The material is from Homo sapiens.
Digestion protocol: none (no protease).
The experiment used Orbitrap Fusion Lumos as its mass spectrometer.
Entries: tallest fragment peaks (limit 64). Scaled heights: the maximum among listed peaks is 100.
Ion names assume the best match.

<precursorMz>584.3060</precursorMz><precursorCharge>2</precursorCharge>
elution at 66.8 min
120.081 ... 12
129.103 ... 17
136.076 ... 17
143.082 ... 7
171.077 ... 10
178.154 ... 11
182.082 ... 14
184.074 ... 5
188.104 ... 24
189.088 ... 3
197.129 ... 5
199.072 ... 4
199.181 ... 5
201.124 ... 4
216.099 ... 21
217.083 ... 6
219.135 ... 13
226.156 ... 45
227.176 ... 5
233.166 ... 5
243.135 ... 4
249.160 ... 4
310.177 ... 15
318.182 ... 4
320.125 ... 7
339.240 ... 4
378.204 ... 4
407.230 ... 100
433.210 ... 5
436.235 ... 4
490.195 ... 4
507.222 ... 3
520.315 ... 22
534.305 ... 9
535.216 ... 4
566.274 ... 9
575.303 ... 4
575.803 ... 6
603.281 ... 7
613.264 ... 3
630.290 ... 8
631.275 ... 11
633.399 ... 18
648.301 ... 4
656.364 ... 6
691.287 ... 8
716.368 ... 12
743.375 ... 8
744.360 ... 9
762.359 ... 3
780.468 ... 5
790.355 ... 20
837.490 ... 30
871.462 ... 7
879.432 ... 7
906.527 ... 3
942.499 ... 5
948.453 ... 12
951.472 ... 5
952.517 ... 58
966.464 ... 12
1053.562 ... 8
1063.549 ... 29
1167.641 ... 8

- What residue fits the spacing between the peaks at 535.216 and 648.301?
  For a gap of 113.085, the match is leucine or isoleucine (L/I), with residue mass 113.084.

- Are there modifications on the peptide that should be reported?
  No modification to report.

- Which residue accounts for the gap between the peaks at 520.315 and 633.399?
  Peak-to-peak difference 113.084; matches leucine or isoleucine (L/I), residue mass 113.084.

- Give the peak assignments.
  y1 +Y	182.082
y2 +K	310.177
y3 +P	407.230
y4 +L	520.315
y5 +L	633.399
y6 +F	780.468
y7 +G	837.490
y8 +D	952.517
y9 +T	1053.562
b2 +NT	216.099
b5 +DGF	535.216
b6 +L	648.301
b2-17	199.072
b6-18	630.290
b6-17	631.275
b7-18	743.375
b7-17	744.360
a2	188.104
a5	507.222
p-18^2+	575.303
internal-TD-28	189.088
internal-LL-28	199.181
internal-TD	217.083
internal-PK	226.156
internal-LL	227.176
internal-GFL	318.182
internal-DGF	320.125
internal-LPK	339.240
internal-DGFL	433.210
immonium F	120.081
immonium Y	136.076

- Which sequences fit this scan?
  NTDGFLLPKY
Assignment confidence: 99%
Other contenders: none